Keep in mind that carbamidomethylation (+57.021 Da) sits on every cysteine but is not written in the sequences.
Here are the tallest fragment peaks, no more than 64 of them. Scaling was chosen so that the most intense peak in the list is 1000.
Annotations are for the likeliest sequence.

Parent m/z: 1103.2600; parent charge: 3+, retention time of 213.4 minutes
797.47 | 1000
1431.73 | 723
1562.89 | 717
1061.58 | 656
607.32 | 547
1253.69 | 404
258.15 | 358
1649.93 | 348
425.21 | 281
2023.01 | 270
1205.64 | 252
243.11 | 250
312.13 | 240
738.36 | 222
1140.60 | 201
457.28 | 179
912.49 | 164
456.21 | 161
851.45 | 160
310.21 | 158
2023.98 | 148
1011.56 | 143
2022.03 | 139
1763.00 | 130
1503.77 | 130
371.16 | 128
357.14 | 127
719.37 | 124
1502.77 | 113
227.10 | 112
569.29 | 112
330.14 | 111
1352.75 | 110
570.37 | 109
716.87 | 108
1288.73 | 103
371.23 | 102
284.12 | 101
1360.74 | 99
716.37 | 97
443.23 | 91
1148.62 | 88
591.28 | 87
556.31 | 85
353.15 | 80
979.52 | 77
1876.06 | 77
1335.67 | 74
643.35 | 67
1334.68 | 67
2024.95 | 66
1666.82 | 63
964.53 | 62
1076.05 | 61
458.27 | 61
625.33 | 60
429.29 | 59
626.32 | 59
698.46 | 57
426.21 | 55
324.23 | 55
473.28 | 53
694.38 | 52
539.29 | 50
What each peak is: y4 at 473.28; y7 at 797.47; y8 at 912.49; y9 at 1011.56; y10 at 1140.60; y11 at 1253.69; y12 at 1352.75; y14 at 1562.89; y15 at 1649.93; y16 at 1763.00; y24 2+ at 1288.73; internal-PLV at 310.21; internal-AVTV at 371.23
Interpretation: GASGMGGITAVTVN[+0.9840]QSLLSPLVLEVDPNIQAVR (0.50); alternatively GASGMGGITAVTVNQ[+0.9840]SLLSPLVLEVDPNIQAVR (0.35); alternatively GASGMGGITAVTVNQSLLSPLVLEVDPNIQAVR selected as M+1 (0.05)
From protein: Keratin, type II cytoskeletal 8 (KRT8, P05787); Residues: 56-88; Taxon: Homo sapiens

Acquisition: Species of origin: Homo sapiens. Precursors were fragmented using HCD.